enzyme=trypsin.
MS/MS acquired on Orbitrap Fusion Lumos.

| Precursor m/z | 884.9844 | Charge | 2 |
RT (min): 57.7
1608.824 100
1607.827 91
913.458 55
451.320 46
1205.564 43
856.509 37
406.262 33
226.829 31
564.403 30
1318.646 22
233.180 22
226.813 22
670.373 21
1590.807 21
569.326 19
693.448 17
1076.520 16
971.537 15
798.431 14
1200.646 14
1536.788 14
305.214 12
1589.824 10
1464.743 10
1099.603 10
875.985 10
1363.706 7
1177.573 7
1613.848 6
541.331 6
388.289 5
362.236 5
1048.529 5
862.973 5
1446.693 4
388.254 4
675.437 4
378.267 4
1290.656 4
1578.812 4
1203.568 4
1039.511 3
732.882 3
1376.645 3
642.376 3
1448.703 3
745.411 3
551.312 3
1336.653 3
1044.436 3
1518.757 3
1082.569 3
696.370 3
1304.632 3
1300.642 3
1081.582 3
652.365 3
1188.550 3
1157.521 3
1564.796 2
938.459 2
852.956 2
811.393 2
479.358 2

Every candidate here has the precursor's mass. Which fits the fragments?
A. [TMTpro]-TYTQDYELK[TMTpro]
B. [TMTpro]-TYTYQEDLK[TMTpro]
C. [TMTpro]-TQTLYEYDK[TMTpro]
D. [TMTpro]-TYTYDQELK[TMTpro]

(A)
Totals of matched b and y ions: 16 for A, 10 for B, 4 for C and 12 for D.

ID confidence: 99%
Ion assignments: {"451.320": "y1", "564.403": "y2", "693.448": "y3", "856.509": "y4", "971.537": "y5", "1099.603": "y6", "1200.646": "y7", "1363.706": "y8", "406.262": "b1", "569.326": "b2", "670.373": "b3", "798.431": "b4", "913.458": "b5", "1076.520": "b6", "1205.564": "b7", "1318.646": "b8", "675.437": "y3-H2O", "1081.582": "y6-H2O", "1082.569": "y6-NH3", "551.312": "b2-H2O", "652.365": "b3-H2O", "1300.642": "b8-H2O", "378.267": "a1", "541.331": "a2", "642.376": "a3", "1048.529": "a6", "1177.573": "a7", "1290.656": "a8", "875.985": "precursor-H2O++", "305.214": "intact tag"}